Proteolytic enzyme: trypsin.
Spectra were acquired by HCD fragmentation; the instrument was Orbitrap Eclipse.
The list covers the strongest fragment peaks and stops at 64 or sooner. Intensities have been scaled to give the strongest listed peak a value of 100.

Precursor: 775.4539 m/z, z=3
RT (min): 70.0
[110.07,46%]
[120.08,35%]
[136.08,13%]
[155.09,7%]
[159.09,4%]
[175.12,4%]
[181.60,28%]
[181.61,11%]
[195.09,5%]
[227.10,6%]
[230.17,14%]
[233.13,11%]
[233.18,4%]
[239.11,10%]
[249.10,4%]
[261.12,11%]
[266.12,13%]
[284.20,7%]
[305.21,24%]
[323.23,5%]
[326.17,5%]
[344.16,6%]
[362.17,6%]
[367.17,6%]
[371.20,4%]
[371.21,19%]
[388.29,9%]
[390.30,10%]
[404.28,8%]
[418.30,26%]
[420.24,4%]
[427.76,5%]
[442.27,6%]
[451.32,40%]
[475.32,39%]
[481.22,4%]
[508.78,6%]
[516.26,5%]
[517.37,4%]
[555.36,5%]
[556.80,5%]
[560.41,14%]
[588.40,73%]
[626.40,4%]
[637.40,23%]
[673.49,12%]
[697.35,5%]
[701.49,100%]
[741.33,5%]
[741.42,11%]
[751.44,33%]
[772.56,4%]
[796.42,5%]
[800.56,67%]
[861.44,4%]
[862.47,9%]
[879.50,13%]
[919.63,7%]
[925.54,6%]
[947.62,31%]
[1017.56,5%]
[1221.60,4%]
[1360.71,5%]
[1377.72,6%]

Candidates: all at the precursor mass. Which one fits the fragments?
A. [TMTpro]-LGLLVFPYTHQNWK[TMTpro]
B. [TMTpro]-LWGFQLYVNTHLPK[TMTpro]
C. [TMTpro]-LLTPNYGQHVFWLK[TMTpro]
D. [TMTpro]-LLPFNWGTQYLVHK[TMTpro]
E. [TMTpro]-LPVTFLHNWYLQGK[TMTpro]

A = [TMTpro]-LGLLVFPYTHQNWK[TMTpro]. Matched b and y ions per candidate: 12 for A, 2 for B, 3 for C, 2 for D and 2 for E.

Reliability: very strong
Explained peaks:
110.07 immonium H
120.08 immonium F
136.08 immonium Y
159.09 immonium W
233.13 int. PY-CO
239.11 int. TH
261.12 int. PY
266.12 int. HQ
284.20 int. GLL
305.21 whole tag
344.16 int. PYT-H2O
362.17 int. PYT
367.17 int. THQ
390.30 a1
418.30 b1
451.32 y1
475.32 b2
481.22 int. THQN
508.78 y5(2+)
560.41 a3
588.40 b3
637.40 y2
673.49 a4
701.49 b4
741.33 int. PYTHQN
751.44 y3
772.56 a5
800.56 b5
862.47 y4-NH3
879.50 y4
919.63 a6
947.62 b6
1360.71 y8-NH3
1377.72 y8